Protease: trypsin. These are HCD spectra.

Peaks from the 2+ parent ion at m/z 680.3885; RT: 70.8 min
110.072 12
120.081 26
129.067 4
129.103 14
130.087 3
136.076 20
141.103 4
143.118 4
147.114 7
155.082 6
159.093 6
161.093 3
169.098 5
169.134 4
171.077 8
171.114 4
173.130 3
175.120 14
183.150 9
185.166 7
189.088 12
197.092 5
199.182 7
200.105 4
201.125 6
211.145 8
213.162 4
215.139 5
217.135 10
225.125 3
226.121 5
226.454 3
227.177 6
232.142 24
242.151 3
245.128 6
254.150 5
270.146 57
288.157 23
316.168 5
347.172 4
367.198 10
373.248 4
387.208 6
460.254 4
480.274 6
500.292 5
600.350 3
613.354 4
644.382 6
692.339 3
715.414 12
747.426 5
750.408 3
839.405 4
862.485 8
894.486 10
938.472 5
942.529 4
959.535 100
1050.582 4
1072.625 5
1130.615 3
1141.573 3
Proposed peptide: TSVIPFAAIIDGR, weak or TSVIPFAAILDGR, weak
Mass alone cannot separate the I and L versions.
Identified fragments for the first candidate: {"959.54": "y9", "270.15": "b3-18", "120.08": "immonium F", "232.14": "y2", "288.16": "b3", "175.12": "y1", "715.41": "y7", "189.09": "b2", "217.14": "int. PF-28", "183.15": "int. IP-28", "862.49": "y8", "211.15": "int. IP", "171.08": "b2-18", "199.18": "int. II-28", "185.17": "int. VI-28", "227.18": "int. II", "245.13": "int. PF", "644.38": "y6", "387.21": "int. PFAA", "480.27": "y9^2", "1072.63": "y10", "316.17": "int. PFA", "500.29": "int. PFAAI", "347.17": "y3", "460.25": "y4", "213.16": "int. VI", "161.09": "a2"}